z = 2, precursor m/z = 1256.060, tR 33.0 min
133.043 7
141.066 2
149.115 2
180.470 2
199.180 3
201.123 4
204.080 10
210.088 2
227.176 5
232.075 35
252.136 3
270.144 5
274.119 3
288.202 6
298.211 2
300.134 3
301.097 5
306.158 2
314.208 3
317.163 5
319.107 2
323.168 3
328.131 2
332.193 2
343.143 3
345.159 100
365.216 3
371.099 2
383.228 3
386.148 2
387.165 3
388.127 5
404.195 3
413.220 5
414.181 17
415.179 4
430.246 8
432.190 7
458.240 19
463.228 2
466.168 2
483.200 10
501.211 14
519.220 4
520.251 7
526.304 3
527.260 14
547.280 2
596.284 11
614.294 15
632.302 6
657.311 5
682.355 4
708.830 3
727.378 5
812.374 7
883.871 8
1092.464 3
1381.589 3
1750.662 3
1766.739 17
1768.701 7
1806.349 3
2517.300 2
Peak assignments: 332.19 is y3 +QGK, 463.23 is y4 +M, 520.25 is y5 +G, 657.31 is y6 +H, 1092.46 is y9 +FQC(+57.02), 1381.59 is y12 +STT, 1766.74 is y16, 883.87 is y16^2, 232.08 is b2 +C(+57.02)A, 345.16 is b3 +L, 458.24 is b4 +I, 632.30 is b6 +SS, 527.26 is b5-H2O, 614.29 is b6-H2O, 727.38 is b7-H2O, 133.04 is a1, 204.08 is a2, 317.16 is a3, 430.25 is a4, 199.18 is internal LI-CO, 201.12 is internal IS, 227.18 is internal LI, 298.21 is internal ALI, 314.21 is internal LIS, 386.15 is internal PAGC(+57.02)
ID: C(+57.02)ALISSIPAGC(+57.02)STTFQC(+57.02)HGMQGK
Probability correct: 0.99
Could also be: none close
Molecular formula: C103H167N31O34S4 | Explained intensity: 63% | Cleavages seen: 11 of 22 | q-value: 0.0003 | From protein: Uncharacterized protein isoform X1 (LOC106605344, A0A1S3RWS0) | Protein positions: 117-139 | Organism: Salmo salar

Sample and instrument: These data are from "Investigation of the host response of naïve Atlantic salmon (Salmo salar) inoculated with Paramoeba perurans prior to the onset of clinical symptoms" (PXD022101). Sample species: Salmo salar. The sample: material: blood serum. The proteins were cleaved with trypsin. Precursors were fragmented using HCD; instrument: Q Exactive.